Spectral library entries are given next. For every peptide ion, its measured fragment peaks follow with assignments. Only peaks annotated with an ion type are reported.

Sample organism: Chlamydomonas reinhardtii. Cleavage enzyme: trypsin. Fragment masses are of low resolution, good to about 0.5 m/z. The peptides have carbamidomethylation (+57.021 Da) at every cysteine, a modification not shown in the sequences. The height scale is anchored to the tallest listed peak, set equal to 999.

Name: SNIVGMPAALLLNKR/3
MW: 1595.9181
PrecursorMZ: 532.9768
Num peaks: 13
202.06 142 b2
287.11 25 a3
315.15 159 b3
322.21 27 y5++
397.15 54 b4-NH3
414.29 99 b4 or y7++
466.18 48 y13+++
468.87 83 b10-H2O++
498.50 31 y9++
563.81 30 y10++
592.57 965 y11++
642.09 999 y12++
698.40 244 y13++
Estimated probability: 99%

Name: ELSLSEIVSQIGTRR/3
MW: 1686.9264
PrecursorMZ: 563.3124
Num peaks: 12
312.20 30 b3-H2O
409.43 43 y7++
425.26 78 b4-H2O
426.31 14 b4-H2O M+1
458.79 41 y8++
482.83 181 y13+++
512.32 43 b5-H2O
515.54 105 y9++
580.03 196 y10++
623.65 999 y11++
680.07 113 y12++
723.60 297 y13++
Estimated probability: 99%

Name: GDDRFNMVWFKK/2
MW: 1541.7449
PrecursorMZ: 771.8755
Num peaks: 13
422.39 30 y3
608.43 48 y4
628.57 130 y9++
686.12 999 y10++
836.46 21 b7
907.56 22 a8
935.53 118 b8 or y7-NH3
1121.56 127 b9
1122.53 59 b9 M+1
1268.59 157 b10
1269.63 78 b10 M+1
1396.67 62 b11
1397.71 38 b11 M+1
Estimated probability: 99%

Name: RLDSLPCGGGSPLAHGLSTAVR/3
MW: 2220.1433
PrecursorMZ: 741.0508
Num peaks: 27
385.27 375 b3
420.74 349 y8++
456.36 314 y9++
533.30 226 y5
561.56 636 y11++
585.36 443 b5
586.41 179 b5 M+1
646.50 203 y6
691.53 278 b14++
703.43 999 y7
704.44 497 y7 M+1
760.09 214 b15++
788.65 280 b16++
819.20 382 y17++
840.47 726 y8
841.57 407 y8 M+1
845.04 258 b17++
911.55 359 y9
912.55 176 y9 M+1
974.75 169 b20++
1024.66 206 y10
1100.57 461 b11
1101.55 248 b11 M+1
1121.69 253 y11
1122.70 202 y11 M+1
1381.77 242 b14
1382.84 191 b14 M+1
Estimated probability: 99%

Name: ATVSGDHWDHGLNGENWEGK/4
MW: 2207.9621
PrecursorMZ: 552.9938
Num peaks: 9
519.36 20 y4
617.85 50 y16+++
633.38 63 y5
634.40 22 y5 M+1
646.74 175 y17+++
674.07 138 y18-H2O+++ or y18-NH3+++
680.00 999 y18+++
713.44 65 y19+++
789.07 38 b15++
Estimated probability: 99%